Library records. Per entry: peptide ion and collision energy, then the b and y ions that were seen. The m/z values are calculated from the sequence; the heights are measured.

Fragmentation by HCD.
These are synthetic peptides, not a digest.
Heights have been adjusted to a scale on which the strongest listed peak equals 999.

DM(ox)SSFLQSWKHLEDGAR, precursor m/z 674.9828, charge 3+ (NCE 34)
* (175.119,280) = y1+
* (263.070,639) = b2+
* (303.178,889) = y3+
* (330.669,20) = y6++
* (350.102,130) = b3+
* (399.199,300) = y7++
* (418.204,200) = y4+
* (463.246,110) = y8++
* (547.247,350) = y5+
* (556.286,100) = y9++
* (599.802,360) = y10++
* (660.331,559) = y6+
* (663.831,250) = y11++
* (720.373,539) = y12++
* (793.907,440) = y13++
* (797.390,999) = y7+
* (837.423,450) = y14++
* (880.939,839) = y15++
* (925.485,460) = y8+
* (1111.564,230) = y9+
* (1198.596,390) = y10+
* (1326.655,170) = y11+
* (1439.739,30) = y12+

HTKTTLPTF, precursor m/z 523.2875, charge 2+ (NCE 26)
* (166.086,240) = y1+
* (239.114,130) = b2+
* (267.134,100) = y2+
* (364.187,999) = y3+
* (390.224,130) = b7++
* (440.748,599) = b8++
* (477.271,50) = y4+
* (569.304,50) = b5+
* (682.388,899) = b6+
* (807.461,90) = y7+
* (880.489,50) = b8+
* (908.509,160) = y8+

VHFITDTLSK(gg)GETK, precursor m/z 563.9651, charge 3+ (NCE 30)
* (147.113,90) = y1+
* (237.135,500) = b2+
* (248.160,240) = y2+
* (338.685,30) = y5++
* (357.184,20) = b6++
* (377.203,20) = y3+
* (382.201,160) = y6++
* (384.203,280) = b3+
* (407.708,70) = b7++
* (434.225,360) = y4+
* (438.743,90) = y7++
* (489.267,40) = y8++
* (497.287,150) = b4+
* (507.766,10) = b9++
* (546.780,10) = y9++
* (597.304,50) = y10++
* (598.335,70) = b5+
* (653.846,20) = y11++
* (676.362,250) = y5+
* (713.362,260) = b6+
* (727.380,60) = y12++
* (763.394,999) = y6+
* (795.910,20) = y13++
* (814.409,320) = b7+
* (876.479,160) = y7+
* (927.493,50) = b8+
* (977.526,50) = y8+
* (1014.525,30) = b9+
* (1092.553,40) = y9+
* (1193.601,90) = y10+

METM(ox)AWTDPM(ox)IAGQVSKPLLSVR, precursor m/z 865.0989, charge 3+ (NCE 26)
* (175.119,36) = y1+
* (261.090,143) = b2+
* (362.138,107) = b3+
* (509.173,143) = b4+
* (580.211,250) = b5+
* (592.362,71) = y11++
* (627.880,107) = y12++
* (684.440,178) = y6+
* (766.290,143) = b6+
* (806.466,963) = y15++
* (863.980,321) = y16++
* (899.567,107) = y8+
* (914.503,999) = y17++
* (982.365,71) = b8+
* (1007.543,999) = y18++
* (1043.062,571) = y19++
* (1116.579,178) = y20++
* (1167.103,107) = y21++
* (1183.716,71) = y11+
* (1226.453,36) = b10+
* (1231.625,71) = y22++
* (1254.753,71) = y12+